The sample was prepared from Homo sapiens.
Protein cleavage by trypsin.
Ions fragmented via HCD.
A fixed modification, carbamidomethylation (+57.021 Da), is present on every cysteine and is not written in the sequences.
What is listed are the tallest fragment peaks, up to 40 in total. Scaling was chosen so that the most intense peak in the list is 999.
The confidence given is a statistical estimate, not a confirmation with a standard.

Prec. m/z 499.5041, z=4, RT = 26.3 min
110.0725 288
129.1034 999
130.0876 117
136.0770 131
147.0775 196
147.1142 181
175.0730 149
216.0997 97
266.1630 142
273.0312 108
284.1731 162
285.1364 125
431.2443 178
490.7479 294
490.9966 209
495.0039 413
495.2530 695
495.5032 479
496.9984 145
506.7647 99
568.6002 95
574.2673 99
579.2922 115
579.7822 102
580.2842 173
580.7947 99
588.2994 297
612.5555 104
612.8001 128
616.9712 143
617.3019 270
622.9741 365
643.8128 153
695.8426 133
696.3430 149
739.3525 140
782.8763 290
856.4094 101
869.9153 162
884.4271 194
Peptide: KKSSSSSQYKANMHFHK
Probability correct: 0.99
Modified residues: none; Error: +4.0 ppm; Explained intensity: 77%; Protein: GRAM domain-containing protein 2B (GRAMD2B, Q96HH9); Species: Homo sapiens; Stretches of unproven order: S7-Q8, A11-H14
Peak assignments: 129.1034 (b2++) | 495.2530 (p-NH3++++) | 495.5032 (p-NH3++++ 13C) | 495.0039 (p-H2O++++) | 622.9741 (y16+++) | 588.2994 (y9++) | 110.0725 (Imm-H) | 617.3019 (b16+++ 13C) | 147.0775 (SS-CO internal) | 884.4271 (y7) | 147.1142 (y1) | 431.2443 (y3) | 869.9153 (y15++) | 284.1731 (y2) | 643.8128 (y10-NH3++) | 175.0730 (SS internal) | 696.3430 (y11++ 13C) | 616.9712 (b16+++) | 266.1630 (y2-H2O) | 739.3525 (y12++) | 695.8426 (y11++) | 136.0770 (Imm-Y) | 285.1364 (HF internal) | 130.0876 (y1-NH3) | 579.7822 (y9-NH3++) | 506.7647 (y8++) | 216.0997 (SQ internal)